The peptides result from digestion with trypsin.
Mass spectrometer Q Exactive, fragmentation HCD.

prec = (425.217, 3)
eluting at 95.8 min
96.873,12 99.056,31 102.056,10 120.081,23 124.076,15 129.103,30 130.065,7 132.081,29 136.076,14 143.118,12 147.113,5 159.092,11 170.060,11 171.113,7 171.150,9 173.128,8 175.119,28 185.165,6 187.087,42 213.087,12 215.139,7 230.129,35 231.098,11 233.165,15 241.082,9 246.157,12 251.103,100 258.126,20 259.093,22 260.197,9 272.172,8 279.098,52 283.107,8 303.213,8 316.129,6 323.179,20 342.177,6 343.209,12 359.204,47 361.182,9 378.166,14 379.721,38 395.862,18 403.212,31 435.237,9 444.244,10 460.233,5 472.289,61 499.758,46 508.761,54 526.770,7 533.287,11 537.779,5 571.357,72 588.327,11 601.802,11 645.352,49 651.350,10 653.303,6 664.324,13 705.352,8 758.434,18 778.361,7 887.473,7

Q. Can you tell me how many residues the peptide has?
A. A total of 11 residues.

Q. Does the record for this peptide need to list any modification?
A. Modifications to report: none.

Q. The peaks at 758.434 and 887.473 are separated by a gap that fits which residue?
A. Gap of 129.039 observed, consistent with residue mass 129.043 for glutamate (E).

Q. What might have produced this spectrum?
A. AWEEIGGKPMR (firm)

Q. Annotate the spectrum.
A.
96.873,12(none) 99.056,31(none) 102.056,10(immonium E) 120.081,23(none) 124.076,15(none) 129.103,30(none) 130.065,7(none) 132.081,29(none) 136.076,14(none) 143.118,12(none) 147.113,5(none) 159.092,11(immonium W) 170.060,11(none) 171.113,7(none) 171.150,9(none) 173.128,8(none) 175.119,28(y(1)) 185.165,6(none) 187.087,42(none) 213.087,12(none) 215.139,7(none) 230.129,35(a(2)) 231.098,11(none) 233.165,15(none) 241.082,9(none) 246.157,12(none) 251.103,100(none) 258.126,20(b(2)) 259.093,22(none) 260.197,9(none) 272.172,8(none) 279.098,52(none) 283.107,8(none) 303.213,8(none) 316.129,6(none) 323.179,20(y(6)(2+)) 342.177,6(none) 343.209,12(none) 359.204,47(none) 361.182,9(none) 378.166,14(none) 379.721,38(y(7)(2+)) 395.862,18(none) 403.212,31(y(3)) 435.237,9(y(8)-H2O(2+)) 444.244,10(y(8)(2+)) 460.233,5(none) 472.289,61(none) 499.758,46(y(9)-H2O(2+)) 508.761,54(y(9)(2+)) 526.770,7(none) 533.287,11(none) 537.779,5(none) 571.357,72(none) 588.327,11(y(5)) 601.802,11(y(10)(2+)) 645.352,49(y(6)) 651.350,10(none) 653.303,6(none) 664.324,13(none) 705.352,8(none) 758.434,18(y(7)) 778.361,7(none) 887.473,7(y(8))

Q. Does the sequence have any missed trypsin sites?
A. Zero missed sites.

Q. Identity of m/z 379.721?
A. It is y(7)(2+) at m/z 379.721: the last 7 residues (IGGKPMR), charge 2+.